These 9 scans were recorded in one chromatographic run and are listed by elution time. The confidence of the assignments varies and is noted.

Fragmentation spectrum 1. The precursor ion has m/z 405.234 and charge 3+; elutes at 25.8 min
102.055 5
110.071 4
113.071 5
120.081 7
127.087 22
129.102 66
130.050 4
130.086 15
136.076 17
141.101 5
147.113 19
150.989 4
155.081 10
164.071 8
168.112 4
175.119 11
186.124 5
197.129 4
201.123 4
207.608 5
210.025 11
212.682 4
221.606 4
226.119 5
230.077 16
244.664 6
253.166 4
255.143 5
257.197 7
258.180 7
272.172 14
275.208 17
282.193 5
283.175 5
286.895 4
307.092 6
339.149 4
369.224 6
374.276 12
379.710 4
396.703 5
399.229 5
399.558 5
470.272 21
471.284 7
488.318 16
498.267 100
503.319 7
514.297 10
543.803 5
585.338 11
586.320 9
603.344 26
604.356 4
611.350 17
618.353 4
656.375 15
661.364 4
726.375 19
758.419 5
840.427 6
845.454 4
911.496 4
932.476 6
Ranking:
1. [+27.9949]-LRAEIDNVKK (0.80)
Neutral mass: 1212.680 Da
Assigned peaks:
  102.06 imm(E)
  129.10 y1-H2O
  130.09 y1-NH3
  147.11 y1
  230.08 internal DN
  244.66 y4 2+
  257.20 y2-H2O
  258.18 y2-NH3
  275.21 y2
  369.22 b3
  374.28 y3
  399.23 prec-H2O 3+
  399.56 prec-NH3 3+
  470.27 a4
  488.32 y4
  498.27 b4
  585.34 y5-H2O
  586.32 y5-NH3
  603.34 y5
  611.35 b5
  726.38 b6
  840.43 b7

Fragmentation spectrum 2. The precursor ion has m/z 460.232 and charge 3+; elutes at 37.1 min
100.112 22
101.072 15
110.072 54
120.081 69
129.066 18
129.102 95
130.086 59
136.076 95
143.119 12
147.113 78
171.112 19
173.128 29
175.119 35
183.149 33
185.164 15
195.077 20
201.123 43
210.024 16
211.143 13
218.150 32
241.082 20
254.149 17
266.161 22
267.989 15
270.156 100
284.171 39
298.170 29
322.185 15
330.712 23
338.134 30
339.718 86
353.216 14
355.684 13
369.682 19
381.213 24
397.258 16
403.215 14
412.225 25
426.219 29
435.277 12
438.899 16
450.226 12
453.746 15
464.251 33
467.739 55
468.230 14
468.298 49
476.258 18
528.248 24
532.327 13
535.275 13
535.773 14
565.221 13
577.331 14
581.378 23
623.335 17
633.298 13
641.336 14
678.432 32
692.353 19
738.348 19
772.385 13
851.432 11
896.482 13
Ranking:
1. LD[-18.0106]HKFDLM[+15.9949]YAK (0.85)
PTMs: dehydration on D2 and oxidation on M8
Intensity explained: 43%
Bond coverage: 8 of 10
Neutral mass: 1377.674 Da
Assigned peaks:
  110.07 imm(H)
  120.08 imm(F)
  129.10 y1-H2O
  130.09 y1-NH3
  136.08 imm(Y)
  147.11 y1
  201.12 y2-NH3
  218.15 y2
  369.68 b6 2+
  381.21 y3
  426.22 b7 2+
  438.90 prec-CH4SO 3+
  464.25 y4-CH4SO
  476.26 b4
  528.25 y4
  577.33 y5-CH4SO
  623.34 b5
  633.30 y10 2+
  641.34 y5
  738.35 b6
  851.43 b7

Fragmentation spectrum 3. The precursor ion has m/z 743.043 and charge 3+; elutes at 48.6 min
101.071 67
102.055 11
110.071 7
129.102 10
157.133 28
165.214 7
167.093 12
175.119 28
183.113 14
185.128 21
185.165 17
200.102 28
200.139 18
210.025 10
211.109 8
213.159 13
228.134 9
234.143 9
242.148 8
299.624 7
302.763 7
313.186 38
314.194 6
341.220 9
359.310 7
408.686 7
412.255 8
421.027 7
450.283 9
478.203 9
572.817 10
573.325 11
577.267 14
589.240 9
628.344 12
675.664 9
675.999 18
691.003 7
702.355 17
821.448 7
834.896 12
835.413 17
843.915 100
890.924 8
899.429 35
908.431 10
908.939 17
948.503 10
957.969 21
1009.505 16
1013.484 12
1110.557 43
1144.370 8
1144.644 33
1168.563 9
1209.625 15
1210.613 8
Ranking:
1. LAQVEPGEH[+57.0215]VTGMELEFKR (0.75)
Neutral mass: 2226.107 Da
Assigned peaks:
  101.07 imm(Q)
  102.06 imm(E)
  110.07 imm(H)
  157.13 a2
  175.12 y1
  185.13 b2
  200.10 internal AQ
  200.14 internal QV-CO
  228.13 internal QV
  313.19 b3
  412.26 b4
  450.28 y3
  478.20 internal PGEH[+57.0215]
  577.27 internal PGEH[+57.0215]V
  702.36 y11 2+
  821.45 y6
  843.92 y14 2+
  899.43 y15-H2O 2+
  908.43 y15 2+
  908.94 y15 2+ iso1
  957.97 y16 2+
  1009.51 y8
  1013.48 y17-NH3 2+
  1110.56 y9
  1209.63 y10

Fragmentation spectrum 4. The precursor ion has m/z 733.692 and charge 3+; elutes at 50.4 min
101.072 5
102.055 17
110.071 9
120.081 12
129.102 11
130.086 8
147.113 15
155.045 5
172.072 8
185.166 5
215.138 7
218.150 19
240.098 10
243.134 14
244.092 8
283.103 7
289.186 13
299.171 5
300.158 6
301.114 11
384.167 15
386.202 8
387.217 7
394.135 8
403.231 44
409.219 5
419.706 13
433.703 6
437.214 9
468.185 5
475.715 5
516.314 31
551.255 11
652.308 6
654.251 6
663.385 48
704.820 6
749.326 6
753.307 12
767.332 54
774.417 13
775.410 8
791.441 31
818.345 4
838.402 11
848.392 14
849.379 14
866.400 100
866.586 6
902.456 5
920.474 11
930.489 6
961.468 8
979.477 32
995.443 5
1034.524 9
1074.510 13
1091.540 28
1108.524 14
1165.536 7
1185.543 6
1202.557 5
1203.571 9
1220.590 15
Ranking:
1. LGEHNTDVLEGNEQFINAAK (0.75)
Neutral mass: 2198.054 Da
Assigned peaks:
  101.07 imm(Q)
  102.06 imm(E)
  110.07 imm(H)
  120.08 imm(F)
  129.10 y1-H2O
  130.09 y1-NH3
  147.11 y1
  172.07 internal GN
  215.14 internal LE-CO
  218.15 y2
  243.13 internal LE
  244.09 internal NE
  283.10 internal EGN-H2O
  289.19 y3
  299.17 internal INA
  300.16 b3
  301.11 internal EGN
  384.17 b7 2+
  386.20 y4-NH3
  403.23 y4
  409.22 a4
  433.70 b8 2+
  437.21 b4
  468.19 internal HNTD
  516.31 y5
  551.26 b5
  652.31 b6
  663.39 y6
  704.82 b13 2+
  749.33 b7-H2O
  767.33 b7
  774.42 y7-NH3
  791.44 y7
  838.40 a8
  848.39 b8-H2O
  849.38 b8-NH3
  866.40 b8
  920.47 y8
  961.47 b9-H2O
  979.48 b9
  1034.52 y9
  1074.51 y10-NH3
  1091.54 y10
  1108.52 b10
  1165.54 b11
  1203.57 y11-NH3
  1220.59 y11

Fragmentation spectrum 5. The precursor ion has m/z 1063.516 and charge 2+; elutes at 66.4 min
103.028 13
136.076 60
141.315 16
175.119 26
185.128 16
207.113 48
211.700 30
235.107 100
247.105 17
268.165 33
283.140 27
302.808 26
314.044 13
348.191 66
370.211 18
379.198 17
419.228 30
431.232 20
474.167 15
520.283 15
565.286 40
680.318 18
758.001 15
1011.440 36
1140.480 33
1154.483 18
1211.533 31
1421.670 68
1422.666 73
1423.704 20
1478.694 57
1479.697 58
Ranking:
1. AYIATQGPLAETTED[+57.0215]FWR (0.35)
Neutral mass: 2125.017 Da
Assigned peaks:
  136.08 imm(Y)
  175.12 y1
  185.13 internal IA
  207.11 a2
  235.11 b2
  268.17 internal GPL
  283.14 internal QGP
  348.19 b3
  419.23 b4
  520.28 b5
  680.32 y4
  1011.44 y7
  1140.48 y8
  1211.53 y9
  1421.67 y11
  1422.67 y11 iso1
  1478.69 y12
  1479.70 y12 iso1

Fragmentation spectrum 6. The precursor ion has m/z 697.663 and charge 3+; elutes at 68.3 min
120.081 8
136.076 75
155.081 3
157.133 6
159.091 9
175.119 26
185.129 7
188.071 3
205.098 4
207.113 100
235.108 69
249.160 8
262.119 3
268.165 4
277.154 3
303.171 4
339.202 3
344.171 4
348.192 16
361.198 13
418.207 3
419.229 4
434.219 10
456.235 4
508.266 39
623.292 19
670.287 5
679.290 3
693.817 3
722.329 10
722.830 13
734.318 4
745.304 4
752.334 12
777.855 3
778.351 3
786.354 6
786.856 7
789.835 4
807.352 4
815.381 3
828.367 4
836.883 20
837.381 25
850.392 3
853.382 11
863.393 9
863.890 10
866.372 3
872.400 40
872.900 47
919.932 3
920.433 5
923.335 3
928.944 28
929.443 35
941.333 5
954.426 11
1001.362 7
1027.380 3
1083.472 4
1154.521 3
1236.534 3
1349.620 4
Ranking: not identified
Neutral mass: 2089.967 Da

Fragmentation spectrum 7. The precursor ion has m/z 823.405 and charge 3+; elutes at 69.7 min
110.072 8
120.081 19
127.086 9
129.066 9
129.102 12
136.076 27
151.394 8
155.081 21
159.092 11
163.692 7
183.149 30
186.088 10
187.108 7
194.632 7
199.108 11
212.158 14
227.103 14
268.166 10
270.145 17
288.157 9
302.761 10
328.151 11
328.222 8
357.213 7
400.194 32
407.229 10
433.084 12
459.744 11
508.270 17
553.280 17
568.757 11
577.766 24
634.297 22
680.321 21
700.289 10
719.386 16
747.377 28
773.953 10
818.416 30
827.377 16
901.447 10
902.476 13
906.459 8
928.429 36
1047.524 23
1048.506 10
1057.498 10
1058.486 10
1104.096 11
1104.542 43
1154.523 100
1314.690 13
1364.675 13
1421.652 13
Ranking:
1. RQN[+0.9840]AYIATQGPLPETFGDFWR (0.65)
2. RQ[+0.9840]NAYIATQGPLPETFGDFWR (0.35)
Neutral mass: 2467.193 Da
Assigned peaks, assuming the first:
  120.08 imm(F)
  127.09 internal GP-CO
  136.08 imm(Y)
  155.08 internal GP
  159.09 imm(W)
  186.09 internal QG
  199.11 internal PE-CO
  227.10 internal PE
  268.17 internal GPL
  328.15 internal PET
  400.19 b3
  508.27 y3
  568.76 y9-H2O 2+
  577.77 y9 2+
  634.30 b5
  680.32 y5
  719.39 a6
  747.38 b6
  818.42 b7
  827.38 y6
  901.45 b8-H2O
  928.43 y7
  1047.52 b9
  1104.54 b10
  1154.52 y9
  1314.69 b12
  1364.68 y11

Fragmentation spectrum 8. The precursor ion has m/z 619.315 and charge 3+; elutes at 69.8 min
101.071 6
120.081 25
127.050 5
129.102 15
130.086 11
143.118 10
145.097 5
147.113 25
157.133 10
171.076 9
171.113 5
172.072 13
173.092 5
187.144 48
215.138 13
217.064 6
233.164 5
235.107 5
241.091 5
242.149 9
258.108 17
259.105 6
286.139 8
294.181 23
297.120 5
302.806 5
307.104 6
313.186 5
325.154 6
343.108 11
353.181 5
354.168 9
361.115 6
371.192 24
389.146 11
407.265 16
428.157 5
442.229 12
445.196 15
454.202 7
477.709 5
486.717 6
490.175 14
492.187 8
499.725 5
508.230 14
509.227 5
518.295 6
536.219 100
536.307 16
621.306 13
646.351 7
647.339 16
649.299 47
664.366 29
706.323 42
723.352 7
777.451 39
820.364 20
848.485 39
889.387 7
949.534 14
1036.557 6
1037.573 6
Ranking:
1. M[+15.9949]S[-18.0106]ATFIGNSTAIQELFK (0.50)
2. M[+15.9949]SAT[-18.0106]FIGNSTAIQELFK (0.40)
Neutral mass: 1854.923 Da
Assigned peaks, assuming the first:
  101.07 imm(Q)
  120.08 imm(F)
  129.10 y1-H2O
  130.09 y1-NH3
  143.12 internal IG-CO
  145.10 internal AT-CO
  147.11 y1
  171.11 internal IG
  172.07 internal GN
  173.09 internal AT
  217.06 b2
  241.09 internal GNS-H2O
  242.15 internal IQ
  258.11 internal QE
  259.11 internal GNS
  294.18 y2
  313.19 internal AIQ
  353.18 internal IQE-H2O
  371.19 internal IQE
  389.15 b4
  407.27 y3
  442.23 internal AIQE
  518.30 y4-H2O
  536.22 b5
  536.31 y4
  621.31 a6
  646.35 y5-H2O
  647.34 y5-NH3
  649.30 b6
  664.37 y5
  706.32 b7
  777.45 y6
  820.36 b8
  848.49 y7
  889.39 b9-H2O
  949.53 y8
  1036.56 y9

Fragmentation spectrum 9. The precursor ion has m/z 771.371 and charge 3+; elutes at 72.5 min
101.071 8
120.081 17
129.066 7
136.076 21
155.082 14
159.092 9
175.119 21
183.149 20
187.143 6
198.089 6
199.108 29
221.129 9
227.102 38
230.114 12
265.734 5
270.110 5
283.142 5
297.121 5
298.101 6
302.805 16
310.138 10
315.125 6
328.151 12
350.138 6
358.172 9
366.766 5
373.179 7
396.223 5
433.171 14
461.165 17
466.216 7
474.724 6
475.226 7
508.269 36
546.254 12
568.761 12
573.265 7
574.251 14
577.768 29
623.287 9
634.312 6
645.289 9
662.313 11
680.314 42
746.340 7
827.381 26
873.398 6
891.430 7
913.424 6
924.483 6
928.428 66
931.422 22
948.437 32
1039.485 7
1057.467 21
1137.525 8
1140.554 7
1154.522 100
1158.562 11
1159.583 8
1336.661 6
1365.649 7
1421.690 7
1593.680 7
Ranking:
1. QN[+0.9840]AYIATQGPLPETFGDFWR (0.95)
PTMs: deamidation on N2
Intensity explained: 79%
Bond coverage: 13 of 19
Neutral mass: 2311.091 Da
Assigned peaks:
  101.07 a1
  120.08 imm(F)
  136.08 imm(Y)
  155.08 internal GP
  159.09 imm(W)
  175.12 y1
  199.11 internal PE-CO
  227.10 internal PE
  230.11 internal TQ
  283.14 internal QGP
  297.12 b3-H2O
  298.10 b3-NH3
  310.14 internal PET-H2O
  315.13 b3
  328.15 internal PET
  358.17 internal ATQG
  396.22 internal QGPL
  461.17 b4-NH3
  508.27 y3
  568.76 y9-H2O 2+
  573.27 b5-H2O
  574.25 b5-NH3
  577.77 y9 2+
  623.29 y4
  634.31 y10 2+
  645.29 b6-NH3
  662.31 b6
  680.31 y5
  746.34 b7-NH3
  827.38 y6
  873.40 b8-H2O
  891.43 b8
  928.43 y7
  931.42 b9-NH3
  948.44 b9
  1057.47 y8
  1140.55 b11-H2O
  1154.52 y9
  1158.56 b11
  1421.69 y12

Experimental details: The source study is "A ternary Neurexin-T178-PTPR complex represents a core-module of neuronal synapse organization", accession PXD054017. The study covers Mus musculus and Rattus norvegicus. Proteins were cut into peptides with trypsin.